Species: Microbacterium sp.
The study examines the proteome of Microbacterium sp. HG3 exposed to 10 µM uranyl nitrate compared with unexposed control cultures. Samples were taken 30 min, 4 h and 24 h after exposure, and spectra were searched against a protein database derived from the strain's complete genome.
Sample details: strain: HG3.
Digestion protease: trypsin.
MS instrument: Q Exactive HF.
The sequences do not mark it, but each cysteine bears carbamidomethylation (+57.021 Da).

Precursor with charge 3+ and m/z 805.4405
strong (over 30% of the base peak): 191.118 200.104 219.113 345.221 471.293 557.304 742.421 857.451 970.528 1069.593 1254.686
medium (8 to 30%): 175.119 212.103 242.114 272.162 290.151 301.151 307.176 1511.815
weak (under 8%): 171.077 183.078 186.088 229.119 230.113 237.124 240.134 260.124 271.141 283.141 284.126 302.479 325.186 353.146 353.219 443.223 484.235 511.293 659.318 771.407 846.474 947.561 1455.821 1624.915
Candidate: FAAQTSAILGSIGQVIDGKPDAVR
How sure: confident
Alternative assignments: none in contention
Precursor mass error: +1.3 ppm
Share of listed intensity explained: 82%
Cleavages seen: 12 of 23
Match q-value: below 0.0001
Precursor neutral mass: 2413.300 Da
Residues whose order the peaks leave open: F1-A2, Q4-I8, G10-I12, G13-Q14, G18-K19, P20-D21, A22-V23
Assigned peaks: y1 at 175.119, GQ internal at 186.088, a2 at 191.118, AQ internal at 200.104, QT-H2O internal at 212.103, b2 at 219.113, ID internal at 229.119, QT internal at 230.113, TSA-H2O internal at 242.114, TSA internal at 260.124, AAQ internal at 271.141, SAI internal at 272.162, AQT-H2O internal at 283.141, PDA internal at 284.126, b3 at 290.151, AQT internal at 301.151, y3 at 345.221, y4-NH3 at 443.223, y5 at 557.304, b7-H2O at 659.318, y7 at 742.421, y8 at 857.451, y9 at 970.528, y10 at 1069.593, y12 at 1254.686, y15 at 1511.815, y16 at 1624.915